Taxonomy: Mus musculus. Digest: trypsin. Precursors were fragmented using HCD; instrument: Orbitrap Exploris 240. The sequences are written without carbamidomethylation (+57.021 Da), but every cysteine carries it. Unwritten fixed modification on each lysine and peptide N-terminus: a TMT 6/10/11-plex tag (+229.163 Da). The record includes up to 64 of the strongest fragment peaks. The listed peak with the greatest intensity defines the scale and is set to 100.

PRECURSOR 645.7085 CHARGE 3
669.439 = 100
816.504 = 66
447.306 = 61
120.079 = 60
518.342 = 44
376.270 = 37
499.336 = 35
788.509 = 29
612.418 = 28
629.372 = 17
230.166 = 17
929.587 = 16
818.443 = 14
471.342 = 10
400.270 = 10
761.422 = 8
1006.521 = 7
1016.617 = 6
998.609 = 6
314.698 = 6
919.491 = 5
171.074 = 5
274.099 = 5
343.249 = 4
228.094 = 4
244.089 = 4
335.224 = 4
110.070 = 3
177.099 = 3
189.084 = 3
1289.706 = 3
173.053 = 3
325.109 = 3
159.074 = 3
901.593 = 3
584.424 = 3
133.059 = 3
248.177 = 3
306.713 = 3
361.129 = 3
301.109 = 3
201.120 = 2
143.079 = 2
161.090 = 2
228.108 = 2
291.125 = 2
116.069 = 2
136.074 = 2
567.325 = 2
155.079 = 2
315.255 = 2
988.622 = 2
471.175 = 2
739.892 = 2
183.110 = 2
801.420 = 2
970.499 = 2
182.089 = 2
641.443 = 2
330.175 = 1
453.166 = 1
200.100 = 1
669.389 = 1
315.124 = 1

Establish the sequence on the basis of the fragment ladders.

For the precursor at m/z 645.7085 in charge state 3+, the neutral mass is 1934.104 Da.

y series (read from the C-terminus; start 19.018, water plus a proton):
y1 376.270: +357.252 = K(+229.16)
y2 447.306: +71.036 = A
y3 518.342: +71.036 = A
y5 761.422: +243.080 = a gap (could be D + Q, or E + N, in either order)
y6 818.443: +57.021 = G
y7 919.491: +101.048 = T
y8 1006.521: +87.030 = S
Interval from the last y ion to the full peptide (MH+): 928.59 = a stretch that the mass alone does not identify

b ladder (N-terminus first), start = proton (1.007):
b1 343.249: +342.242 = L/I with the terminal +229.16
b2 400.270: +57.021 = G
b3 499.336: +99.066 = V
b4 612.418: +113.082 = L/I
b5 669.439: +57.021 = G
b6 816.504: +147.065 = F
b7 929.587: +113.083 = L/I
b8 1016.617: +87.030 = S
b(n) 1289.706: +273.089 = a stretch that the mass alone does not identify

From b 1289.706, y 761.422 and the neutral mass: 115.01 = D
From b 1289.706, y 518.342 and the neutral mass: 128.07 = Q

It matches LGVLGFLSTGDQAAK, which is 1934.124 Da by calculation. Note that the steps do not separate L from I.

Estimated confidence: confident
Ions assigned: {"120.079": "Imm-F", "143.079": "int. AA", "159.074": "int. TG", "161.090": "int. ST-CO", "171.074": "int. ST-H2O", "173.053": "int. GD", "183.110": "int. LS-H2O", "189.084": "int. ST", "200.100": "int. QA", "201.120": "int. LS", "230.166": "cleaved tag", "244.089": "int. DQ", "274.099": "int. TGD", "301.109": "int. GDQ", "315.124": "int. DQA", "315.255": "a1", "343.249": "b1", "361.129": "int. STGD", "376.270": "y1", "400.270": "b2", "447.306": "y2", "471.342": "a3", "499.336": "b3", "518.342": "y3", "584.424": "a4", "612.418": "b4", "629.372": "y4-NH3", "641.443": "a5", "669.439": "b5", "761.422": "y5", "788.509": "a6", "801.420": "y6-NH3", "816.504": "b6", "818.443": "y6", "901.593": "a7", "919.491": "y7", "929.587": "b7", "988.622": "a8", "998.609": "b8-H2O", "1006.521": "y8", "1016.617": "b8", "1289.706": "b11"}